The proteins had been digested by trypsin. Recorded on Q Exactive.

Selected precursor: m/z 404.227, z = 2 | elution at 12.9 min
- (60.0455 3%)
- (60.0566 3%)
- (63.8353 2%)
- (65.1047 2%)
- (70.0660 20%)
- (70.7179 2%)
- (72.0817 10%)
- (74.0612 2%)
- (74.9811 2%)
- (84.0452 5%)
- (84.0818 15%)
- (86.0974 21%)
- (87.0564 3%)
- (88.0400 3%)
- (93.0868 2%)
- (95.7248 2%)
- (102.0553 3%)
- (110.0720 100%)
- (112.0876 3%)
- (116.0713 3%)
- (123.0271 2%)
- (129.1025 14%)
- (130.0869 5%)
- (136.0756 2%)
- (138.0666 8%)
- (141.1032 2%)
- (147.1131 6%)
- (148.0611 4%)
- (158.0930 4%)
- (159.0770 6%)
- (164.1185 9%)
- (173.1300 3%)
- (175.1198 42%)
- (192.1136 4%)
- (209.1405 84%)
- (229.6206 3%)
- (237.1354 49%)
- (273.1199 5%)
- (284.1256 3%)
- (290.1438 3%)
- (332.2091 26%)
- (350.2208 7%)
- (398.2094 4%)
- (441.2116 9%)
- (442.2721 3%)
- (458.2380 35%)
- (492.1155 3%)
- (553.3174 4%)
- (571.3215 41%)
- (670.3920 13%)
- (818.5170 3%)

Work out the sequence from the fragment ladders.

At charge 2+, a precursor m/z of 404.227 gives a neutral mass of 806.439 Da.

y ions read from the C-terminal end; the starting point is water plus a proton (19.018):
y1 175.1198: +156.1020 = R
y2 290.1438: +115.0240 = D
y4 458.2380: +168.0942 = maybe A + P; order not shown
y5 571.3215: +113.0835 = L/I
y6 670.3920: +99.0705 = V
From: last y ion; to: whole peptide (MH+); difference: 137.05 = H

With a proton (1.007) as the starting point, the b ladder from the N-terminus reads:
b2 237.1354: +236.1281 = maybe H + V; order not shown
b3 350.2208: +113.0854 = L/I

Putting the steps together: HVL{168.0942}DR. This is not a full sequence. L stands for leucine or isoleucine, which have the same mass.

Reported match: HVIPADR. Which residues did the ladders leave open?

PA accounts for the 168.0942 gap (calc. 168.090).
Whole peptide: calculated 806.440 Da, measured 806.439.

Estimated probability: 0.99
Assignments: imm H = 110.0720 | a2 = 209.1405 | b2 = 237.1354 | y1 = 175.1198 | y5 = 571.3215 | y4 = 458.2380 | b3-H2O = 332.2091 | imm L/I = 86.0974 | imm P = 70.0660 | y6 = 670.3920 | imm V = 72.0817 | y4-NH3 = 441.2116 | b3 = 350.2208 | y2-NH3 = 273.1199 | y1-NH3 = 158.0930 | y5-H2O = 553.3174 | y2 = 290.1438 | imm D = 88.0400 | imm R-NH3 = 112.0876 | int PAD = 284.1256 | y4^2 = 229.6206